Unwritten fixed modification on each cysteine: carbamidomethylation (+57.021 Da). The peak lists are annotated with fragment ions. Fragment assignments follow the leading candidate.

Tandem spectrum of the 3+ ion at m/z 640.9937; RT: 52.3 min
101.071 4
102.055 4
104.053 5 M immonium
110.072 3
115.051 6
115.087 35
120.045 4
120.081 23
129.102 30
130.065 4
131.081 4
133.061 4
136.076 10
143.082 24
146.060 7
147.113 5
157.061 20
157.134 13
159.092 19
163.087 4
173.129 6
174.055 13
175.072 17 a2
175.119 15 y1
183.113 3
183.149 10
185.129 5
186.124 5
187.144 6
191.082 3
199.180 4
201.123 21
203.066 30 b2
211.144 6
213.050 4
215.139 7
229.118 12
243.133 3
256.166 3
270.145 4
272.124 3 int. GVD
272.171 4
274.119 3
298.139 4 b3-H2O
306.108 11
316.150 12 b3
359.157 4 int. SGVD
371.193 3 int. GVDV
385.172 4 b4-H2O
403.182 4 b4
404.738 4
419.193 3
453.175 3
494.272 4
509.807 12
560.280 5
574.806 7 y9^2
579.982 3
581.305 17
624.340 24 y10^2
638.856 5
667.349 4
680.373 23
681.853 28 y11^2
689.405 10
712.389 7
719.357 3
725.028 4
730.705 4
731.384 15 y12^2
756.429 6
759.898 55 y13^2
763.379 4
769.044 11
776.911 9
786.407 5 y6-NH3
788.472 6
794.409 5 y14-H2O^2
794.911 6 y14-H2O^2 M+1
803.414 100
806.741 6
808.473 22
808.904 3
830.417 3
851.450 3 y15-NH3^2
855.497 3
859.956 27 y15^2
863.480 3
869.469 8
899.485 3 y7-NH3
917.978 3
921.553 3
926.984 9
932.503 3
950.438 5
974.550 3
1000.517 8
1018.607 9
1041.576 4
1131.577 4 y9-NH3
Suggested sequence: SDLSGVDVTMLNMLNRR [confident]
PTMs: none | Elemental formula: C78H137N25O27S2 | Mass error: +1.8 ppm | Bond coverage: 8 of 16 | Order taken from the database: S1-D2, T9-R16

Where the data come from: Material from Homo sapiens was analysed. Sample conditions: strain: HEK293T; medium: DMEM with 10% fetal calf serum and 2 mM glutamine; method: Q Exactive, HCD, label-free. Peptides were produced with trypsin as the protease. Dissociation method: HCD.